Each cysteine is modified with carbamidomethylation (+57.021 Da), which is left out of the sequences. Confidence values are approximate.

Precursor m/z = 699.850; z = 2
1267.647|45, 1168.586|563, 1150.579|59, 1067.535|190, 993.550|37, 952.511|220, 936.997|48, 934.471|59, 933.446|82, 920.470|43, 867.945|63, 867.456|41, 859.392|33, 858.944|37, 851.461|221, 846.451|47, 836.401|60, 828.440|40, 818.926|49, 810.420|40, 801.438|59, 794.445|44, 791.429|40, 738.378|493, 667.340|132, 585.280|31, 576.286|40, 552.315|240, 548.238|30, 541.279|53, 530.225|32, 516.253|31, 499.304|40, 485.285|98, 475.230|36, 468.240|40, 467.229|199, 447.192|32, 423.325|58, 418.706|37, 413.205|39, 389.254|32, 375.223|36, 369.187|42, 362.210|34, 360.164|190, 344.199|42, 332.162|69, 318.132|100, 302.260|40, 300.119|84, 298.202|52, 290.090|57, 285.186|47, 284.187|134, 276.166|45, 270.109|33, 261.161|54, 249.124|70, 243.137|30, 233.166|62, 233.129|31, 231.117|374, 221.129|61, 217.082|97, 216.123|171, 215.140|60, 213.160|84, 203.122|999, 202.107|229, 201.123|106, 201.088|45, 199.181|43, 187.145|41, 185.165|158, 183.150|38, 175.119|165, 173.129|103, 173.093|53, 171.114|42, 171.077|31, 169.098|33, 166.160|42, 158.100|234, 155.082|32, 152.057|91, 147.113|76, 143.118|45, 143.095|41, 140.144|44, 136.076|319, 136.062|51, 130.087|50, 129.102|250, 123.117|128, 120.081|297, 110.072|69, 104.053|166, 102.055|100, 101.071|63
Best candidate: TVMTSLGYSPTNK (fairly confident)
Elemental formula: C60H99N15O21S | Calculated mass: 1397.6861 Da | Bond coverage: 5 of 12 | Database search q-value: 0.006 | From protein: Calmodulin (Esi_0019_0013, D8LH46) | Location: 42-54 | Species: Ectocarpus siliculosus | Measured neutral mass: 1397.685 Da | Residues whose order the peaks leave open: T1-V2, T4-P10
Interpreted peaks: 147.11 -> y1, 261.16 -> y2, 362.21 -> y3, 1067.54 -> y10, 201.12 -> b2, 332.16 -> b3, 129.10 -> y1-H2O, 130.09 -> y1-NH3, 344.20 -> y3-H2O, 475.23 -> y9-NH3++, 173.13 -> a2, 104.05 -> imm M, 136.08 -> imm Y

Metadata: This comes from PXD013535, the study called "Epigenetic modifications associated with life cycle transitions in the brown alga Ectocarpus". The biological material was derived from Ectocarpus siliculosus. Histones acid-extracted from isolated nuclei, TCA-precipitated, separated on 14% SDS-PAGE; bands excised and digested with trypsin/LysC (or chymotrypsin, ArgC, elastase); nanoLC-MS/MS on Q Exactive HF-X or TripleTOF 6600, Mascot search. Sample conditions: strain: Ec32; material: histones from isolated nuclei; extract: acid-extracted histones, SDS-PAGE gel band, protease digest. Enzymatic digestion was performed using trypsin. The spectra come from Q Exactive HF-X, and fragmentation was by HCD.